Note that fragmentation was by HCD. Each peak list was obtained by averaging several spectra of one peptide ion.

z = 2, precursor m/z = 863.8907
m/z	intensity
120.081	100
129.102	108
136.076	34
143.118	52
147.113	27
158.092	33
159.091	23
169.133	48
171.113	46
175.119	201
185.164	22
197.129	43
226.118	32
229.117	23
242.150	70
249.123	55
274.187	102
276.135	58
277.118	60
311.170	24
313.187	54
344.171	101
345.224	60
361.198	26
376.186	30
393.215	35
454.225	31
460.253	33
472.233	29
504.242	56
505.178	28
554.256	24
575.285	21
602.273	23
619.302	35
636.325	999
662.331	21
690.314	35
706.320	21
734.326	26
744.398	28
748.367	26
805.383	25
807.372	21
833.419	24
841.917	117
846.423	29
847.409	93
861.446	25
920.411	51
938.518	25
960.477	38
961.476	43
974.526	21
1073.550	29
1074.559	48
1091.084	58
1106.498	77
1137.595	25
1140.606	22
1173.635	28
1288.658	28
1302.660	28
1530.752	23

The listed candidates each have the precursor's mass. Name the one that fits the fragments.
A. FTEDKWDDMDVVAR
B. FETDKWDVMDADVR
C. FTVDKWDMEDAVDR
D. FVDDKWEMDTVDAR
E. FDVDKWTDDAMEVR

Result: B, FETDKWDVMDADVR. Matched b and y fragment ions: 7 for A, 10 for B, 5 for C, 4 for D and 3 for E.

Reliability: confident, 99%
Assigned peaks: 120.081 imm(F), 158.092 y1-NH3, 159.091 imm(W), 175.119 y1, 249.123 a2, 274.187 y2, 277.118 b2, 460.253 y4, 575.285 y5, 706.320 y6, 805.383 y7, 807.372 b6, 920.411 y8, 1106.498 y9